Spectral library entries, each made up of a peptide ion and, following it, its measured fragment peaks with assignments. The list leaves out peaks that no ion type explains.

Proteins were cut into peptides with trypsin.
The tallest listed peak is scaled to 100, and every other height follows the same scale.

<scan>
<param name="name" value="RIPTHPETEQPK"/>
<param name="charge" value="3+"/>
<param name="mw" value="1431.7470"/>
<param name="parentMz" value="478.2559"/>
<mass>110.071 828.411 1432.752 605.355 468.297 602.312 731.356 199.108 127.087 227.100 1061.539 175.119 831.444 1189.587 102.055 577.356 303.178 585.253 810.396 522.262</mass>
<abundance>100.0 80.6 76.1 55.7 33.5 25.0 22.8 22.7 18.5 17.9 17.1 15.6 15.4 15.3 15.2 13.8 12.1 12.0 9.5 8.9</abundance>
<ann>"imm. H" "y7" "precursor" "b5" "b4" "y5" "y6" "internal PT" "b2-NH3++" "internal PE" "b9" "b3-H2O++" "b7" "b10" "imm. E" "a5" "b5++" "internal PETEQ" "y7-H2O" "b9-H2O++"</ann>
</scan>
How sure: confident

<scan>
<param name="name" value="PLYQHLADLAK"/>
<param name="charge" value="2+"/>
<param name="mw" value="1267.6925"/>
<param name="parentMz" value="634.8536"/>
<mass>183.148 1268.702 1058.562 767.441 211.144 938.478 147.113 1171.646 129.101 630.382 218.150 130.084 895.498 878.477 517.293 331.234 639.325 752.410 136.075 1051.556 374.208 1122.591 823.441 502.267</mass>
<abundance>100.0 84.2 76.8 71.6 66.2 52.3 50.2 42.0 41.0 33.1 31.5 29.3 28.6 26.1 25.9 25.1 22.8 22.8 22.5 19.3 17.4 14.6 12.3 12.2</abundance>
<ann>"a2" "precursor" "y9" "y7" "b2" "b8" "y1" "y10" "y1-H2O" "y6" "y2" "y1-NH3" "y8" "y8-NH3" "y5" "y3" "b5" "b6" "imm. Y" "b9" "b3" "b10" "b7" "b4"</ann>
</scan>
How sure: confident